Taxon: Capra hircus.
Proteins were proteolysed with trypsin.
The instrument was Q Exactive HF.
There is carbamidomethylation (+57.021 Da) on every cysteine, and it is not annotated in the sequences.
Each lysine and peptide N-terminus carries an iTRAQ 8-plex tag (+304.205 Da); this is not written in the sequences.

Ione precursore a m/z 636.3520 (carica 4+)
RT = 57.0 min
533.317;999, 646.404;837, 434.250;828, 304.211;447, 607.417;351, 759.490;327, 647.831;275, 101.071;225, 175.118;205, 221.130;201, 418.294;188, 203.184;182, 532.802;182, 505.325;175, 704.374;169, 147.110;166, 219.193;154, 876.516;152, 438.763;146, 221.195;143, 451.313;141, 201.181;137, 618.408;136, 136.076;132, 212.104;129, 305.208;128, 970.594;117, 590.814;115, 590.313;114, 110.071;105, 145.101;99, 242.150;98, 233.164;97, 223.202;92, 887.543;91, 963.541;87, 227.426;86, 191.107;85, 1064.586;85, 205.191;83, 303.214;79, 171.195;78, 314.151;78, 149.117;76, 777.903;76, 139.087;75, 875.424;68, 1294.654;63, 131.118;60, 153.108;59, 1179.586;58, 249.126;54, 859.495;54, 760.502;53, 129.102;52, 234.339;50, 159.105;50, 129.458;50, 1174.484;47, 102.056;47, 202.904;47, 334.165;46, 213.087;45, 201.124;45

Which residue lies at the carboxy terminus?
Arginine, symbol R.

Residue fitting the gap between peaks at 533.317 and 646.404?
They sit 113.087 apart, and that matches leucine or isoleucine (L/I) (residue mass 113.084).

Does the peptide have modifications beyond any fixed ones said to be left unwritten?
The answer is no.

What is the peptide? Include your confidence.
1) EVLLQTFLDDTSPGDKR | 0.99

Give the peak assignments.
175.118 y_1, 607.417 y_2, 304.211 y_2^2+, 876.516 y_5, 438.763 y_5^2+, 963.541 y_6, 1064.586 y_7, 532.802 y_7^2+, 590.313 y_8^2+, 1294.654 y_9, 647.831 y_9^2+, 704.374 y_10^2+, 777.903 y_11^2+, 434.250 b_1, 533.317 b_2, 646.404 b_3, 759.490 b_4, 887.543 b_5, 859.495 y_5-NH3, 970.594 b_6-H2O, 505.325 a_2, 618.408 a_3, 242.150 int(LQ), 101.071 Imm-Q, 102.056 Imm-E, 590.814 y_8^2+ isotope

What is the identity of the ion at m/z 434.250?
m/z 434.250 is identified as b_1, representing the first residue (E), charge 1+.

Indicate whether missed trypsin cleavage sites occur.
The peptide has 1, after K16.

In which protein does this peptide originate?
Apolipoprotein B (APOB, A0A452EWI1), residues 585 to 601 (not unique: other genes encoding it, 1).

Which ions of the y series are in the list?
y1, y2, y5, y6, y7, y8, y9, y10 and y11.